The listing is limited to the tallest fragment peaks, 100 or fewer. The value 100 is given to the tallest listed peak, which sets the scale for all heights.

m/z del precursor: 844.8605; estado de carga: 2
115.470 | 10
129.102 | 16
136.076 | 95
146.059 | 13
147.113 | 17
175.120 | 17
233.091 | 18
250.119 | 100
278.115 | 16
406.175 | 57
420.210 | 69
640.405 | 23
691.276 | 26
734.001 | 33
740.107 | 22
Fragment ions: {"129.102": "y1-18", "136.076": "Imm-Y", "147.113": "y1", "250.119": "a2", "278.115": "b2", "406.175": "b3", "420.210": "y4"}
Likeliest peptide: NYQQNYQNSESGEK
ID confidence: 0.75

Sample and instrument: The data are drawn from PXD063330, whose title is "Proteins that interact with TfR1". Taxonomy: Homo sapiens. The study investigates noncanonical nuclear functions of transferrin receptor 1 (TfR1), including its interaction with p53 and regulation of nucleotide excision repair genes. To find TfR1 interaction partners, cells stably expressing Flag-tagged TfR1 were subjected to anti-Flag immunoprecipitation, and co-precipitated proteins were identified by LC-MS/MS. Experimental condition: material: cell lysate immunoprecipitate; genotype: stable Flag-TfR1 expression; treatment: anti-Flag pull-down (bait Flag-TfR1); extract: anti-Flag immunoprecipitation, gel-excised tryptic digest. Proteolysis was carried out with trypsin. These are HCD spectra acquired on Q Exactive.